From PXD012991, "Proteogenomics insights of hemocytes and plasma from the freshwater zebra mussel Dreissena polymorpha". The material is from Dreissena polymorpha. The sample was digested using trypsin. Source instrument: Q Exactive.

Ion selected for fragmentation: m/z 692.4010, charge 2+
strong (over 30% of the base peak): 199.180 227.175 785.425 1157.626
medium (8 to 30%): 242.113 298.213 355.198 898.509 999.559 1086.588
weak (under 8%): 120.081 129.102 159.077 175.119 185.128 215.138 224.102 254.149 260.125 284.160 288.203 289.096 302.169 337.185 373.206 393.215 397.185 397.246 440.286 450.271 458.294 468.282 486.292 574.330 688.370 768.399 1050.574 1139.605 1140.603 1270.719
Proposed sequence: ILASTLPNGQTLR (0.99)
Modifications: none | Formula: C60H106N18O19 | Explained intensity: 90% | Protein: Integrin alpha-2 domain-containing protein (DPMN_058602, A0A9D4C2H5) | Location: 320-332
Annotation:
785.425,y7
199.180,a2
227.175,b2
1157.626,y11
1086.588,y10
898.509,y8
999.559,y9
298.213,b3
242.113,int AST-H2O
175.119,y1
768.399,y7-NH3
468.282,b5-H2O
284.160,int STL-H2O
393.215,y7++
373.206,int LAST
185.128,int LA
486.292,b5
688.370,y6
458.294,a5
1140.603,y11-NH3
215.138,int TL
1139.605,y11-H2O
397.185,int PNGQ
260.125,int AST
302.169,int STL
574.330,y5
288.203,y2
1270.719,y12
159.077,int AS